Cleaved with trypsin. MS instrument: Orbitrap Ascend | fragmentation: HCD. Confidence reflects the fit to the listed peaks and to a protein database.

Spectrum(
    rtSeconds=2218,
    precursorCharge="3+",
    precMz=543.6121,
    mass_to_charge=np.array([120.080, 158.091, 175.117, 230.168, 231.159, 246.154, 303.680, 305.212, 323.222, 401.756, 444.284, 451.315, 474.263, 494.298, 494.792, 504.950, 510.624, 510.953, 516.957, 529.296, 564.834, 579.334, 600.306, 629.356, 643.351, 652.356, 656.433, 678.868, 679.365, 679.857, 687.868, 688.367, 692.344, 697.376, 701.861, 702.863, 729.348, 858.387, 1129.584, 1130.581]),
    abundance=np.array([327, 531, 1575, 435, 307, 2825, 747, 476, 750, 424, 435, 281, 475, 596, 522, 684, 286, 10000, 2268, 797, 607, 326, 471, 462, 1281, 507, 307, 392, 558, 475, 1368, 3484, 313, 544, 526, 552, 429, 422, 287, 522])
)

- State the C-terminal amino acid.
  Arginine, symbol R.

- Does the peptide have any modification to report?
  Yes. Reportable: a TMTpro tag on the N-terminus and phosphorylation on S7.

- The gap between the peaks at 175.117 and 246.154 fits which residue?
  The spacing comes out at 71.037. That corresponds to alanine (A), residue mass 71.037.

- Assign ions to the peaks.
  * 510.953 = p-H3PO4+++
* 246.154 = y2
* 175.117 = y1
* 643.351 = b9-H3PO4++
* 529.296 = b7-H3PO4++
* 679.365 = b10-H3PO4++ M+1
* 158.091 = y1-NH3
* 494.792 = b6++
* 305.212 = whole tag
* 474.263 = y4
* 600.306 = y6-H3PO4
* 729.348 = y7-H3PO4
* 401.756 = b4++
* 858.387 = y8-H3PO4
* 678.868 = b10-H3PO4++
* 692.344 = b9++
* 656.433 = b3-NH3
* 231.159 = b1++

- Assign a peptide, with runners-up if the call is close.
  (tmtpro)-RVLEEGS(ph)VEAR
Estimated confidence: very high, 99%
Competing matches: none found

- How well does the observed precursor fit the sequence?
  The error is -6.8 ppm relative to the theoretical m/z of 543.6158.

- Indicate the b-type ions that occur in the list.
  b1, b4, b6 and b9.

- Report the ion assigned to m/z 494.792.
  The peak at m/z 494.792 comes from b6++, that is, the first 6 residues (RVLEEG), charge 2+.

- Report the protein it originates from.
  Coiled-coil domain-containing protein 124 (CCDC124, Q96CT7, Homo sapiens), residues 135 to 145 (not unique: other genes encoding it, 1).